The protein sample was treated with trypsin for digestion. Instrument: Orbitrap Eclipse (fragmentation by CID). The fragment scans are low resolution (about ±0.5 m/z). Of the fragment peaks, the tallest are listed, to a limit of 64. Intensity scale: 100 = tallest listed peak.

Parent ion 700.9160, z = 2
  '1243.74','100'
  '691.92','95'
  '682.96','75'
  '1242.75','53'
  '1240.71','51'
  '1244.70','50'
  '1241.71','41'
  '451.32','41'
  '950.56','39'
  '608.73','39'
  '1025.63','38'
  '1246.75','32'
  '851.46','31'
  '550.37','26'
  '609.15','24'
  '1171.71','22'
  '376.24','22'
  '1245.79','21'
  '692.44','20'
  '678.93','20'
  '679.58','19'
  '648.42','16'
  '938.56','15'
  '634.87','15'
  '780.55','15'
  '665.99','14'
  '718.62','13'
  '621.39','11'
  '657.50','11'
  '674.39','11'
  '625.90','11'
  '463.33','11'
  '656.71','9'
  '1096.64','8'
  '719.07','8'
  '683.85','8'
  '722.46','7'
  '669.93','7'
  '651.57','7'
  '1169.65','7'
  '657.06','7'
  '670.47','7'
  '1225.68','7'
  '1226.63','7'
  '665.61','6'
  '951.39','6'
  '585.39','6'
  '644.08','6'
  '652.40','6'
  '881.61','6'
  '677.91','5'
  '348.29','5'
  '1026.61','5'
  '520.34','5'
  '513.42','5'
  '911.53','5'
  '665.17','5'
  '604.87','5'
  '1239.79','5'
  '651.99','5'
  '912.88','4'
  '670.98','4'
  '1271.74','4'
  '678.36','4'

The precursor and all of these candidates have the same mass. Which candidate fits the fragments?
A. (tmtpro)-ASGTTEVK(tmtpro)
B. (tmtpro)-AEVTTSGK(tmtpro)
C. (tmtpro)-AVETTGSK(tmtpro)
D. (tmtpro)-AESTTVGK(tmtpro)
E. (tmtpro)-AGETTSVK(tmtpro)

A = (tmtpro)-ASGTTEVK(tmtpro). Matching the b and y ions to the spectrum gives 15 for A, 6 for B, 7 for C, 5 for D and 7 for E.

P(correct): 0.99
Fragment annotation:
m/z 451.32: y1 +K(tmtpro)
m/z 550.37: y2 +V
m/z 679.58: y3 +E
m/z 780.55: y4 +T
m/z 881.61: y5 +T
m/z 938.56: y6 +G
m/z 1025.63: y7 +S
m/z 513.42: y7++
m/z 376.24: b1 +(tmtpro)-A
m/z 463.33: b2 +S
m/z 520.34: b3 +G
m/z 621.39: b4 +T
m/z 722.46: b5 +T
m/z 851.46: b6 +E
m/z 950.56: b7 +V
m/z 348.29: a1
m/z 691.92: p-H2O++
m/z 951.39: b7 isotope
m/z 1026.61: y7 isotope